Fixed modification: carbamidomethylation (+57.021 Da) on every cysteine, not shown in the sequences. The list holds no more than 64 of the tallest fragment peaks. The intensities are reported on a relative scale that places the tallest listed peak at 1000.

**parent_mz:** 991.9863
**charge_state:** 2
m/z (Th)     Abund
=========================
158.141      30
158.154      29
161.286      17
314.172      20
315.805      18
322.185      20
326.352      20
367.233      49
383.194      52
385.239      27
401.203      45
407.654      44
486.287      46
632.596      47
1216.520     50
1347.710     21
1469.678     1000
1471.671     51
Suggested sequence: IAESLPGVESCQNYLFR (90%)
PTMs: only the fixed ones
Formula: C87H135N23O28S
Precursor error: +0.6 ppm
Matched intensity: 78%
Backbone bonds with an ion: 5 of 16
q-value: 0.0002
From protein: Histone-lysine N-methyltransferase 2D (KMT2D, O14686)
Position in protein: 5304-5320
Organism: Homo sapiens
Order taken from the database: I1-E3, P6-V8, E9-L15, F16-R17
Peak labels: 314.172 is b3+, 322.185 is y2+, 367.233 is internal-LPGV, 383.194 is b4-H2O+, 401.203 is b4+, 1216.520 is y9+, 1469.678 is y12+

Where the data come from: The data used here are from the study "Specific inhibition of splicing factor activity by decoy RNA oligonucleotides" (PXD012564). The sample originates from Homo sapiens. The digestion used trypsin. Data were collected on Q Exactive. Where isotope peaks gave a fragment's charge, it was converted to its singly charged m/z.